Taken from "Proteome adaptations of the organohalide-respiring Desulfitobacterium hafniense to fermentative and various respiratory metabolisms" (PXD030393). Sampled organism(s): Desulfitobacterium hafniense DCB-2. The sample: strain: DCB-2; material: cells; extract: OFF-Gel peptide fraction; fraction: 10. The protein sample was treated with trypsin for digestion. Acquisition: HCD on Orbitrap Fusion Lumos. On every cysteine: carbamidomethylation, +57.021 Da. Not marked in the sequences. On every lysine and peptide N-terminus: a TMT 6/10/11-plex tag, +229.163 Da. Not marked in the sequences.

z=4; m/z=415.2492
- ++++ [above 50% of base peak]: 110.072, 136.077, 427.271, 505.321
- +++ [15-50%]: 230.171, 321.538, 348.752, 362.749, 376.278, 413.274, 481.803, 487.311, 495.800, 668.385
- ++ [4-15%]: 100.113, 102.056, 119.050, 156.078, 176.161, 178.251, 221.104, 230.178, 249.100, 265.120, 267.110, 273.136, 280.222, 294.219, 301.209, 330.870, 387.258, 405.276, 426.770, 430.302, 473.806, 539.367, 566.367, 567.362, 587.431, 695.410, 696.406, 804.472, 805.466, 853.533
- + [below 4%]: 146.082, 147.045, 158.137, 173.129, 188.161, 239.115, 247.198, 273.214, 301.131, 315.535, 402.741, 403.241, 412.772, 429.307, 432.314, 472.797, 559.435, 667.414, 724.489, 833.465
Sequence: KHEHYEK [99%]
Mods: only the fixed ones
Monoisotopic mass: 1656.9556 Da
Precursor mass error: +7.3 ppm
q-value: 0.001
Taxon: Desulfitobacterium hafniense
Neutral mass: 1656.968 Da
Fragment ions:
ion	m/z
immonium H	110.072
immonium Y	136.077
b3++	427.271
y2+	505.321
y1+	376.278
intact tag	230.171
b2++	362.749
y3+	668.385
b4++	495.800
y2-H2O+	487.311
b1++	294.219
int(HE-H2O)	249.100
int(HE)	267.110
b1+	587.431
b4+++	330.870
int(HY-CO)	273.136
b3+	853.533
immonium E	102.056
int(HY)	301.131
a1+	559.435
b2+	724.489
int(HE-CO)	239.115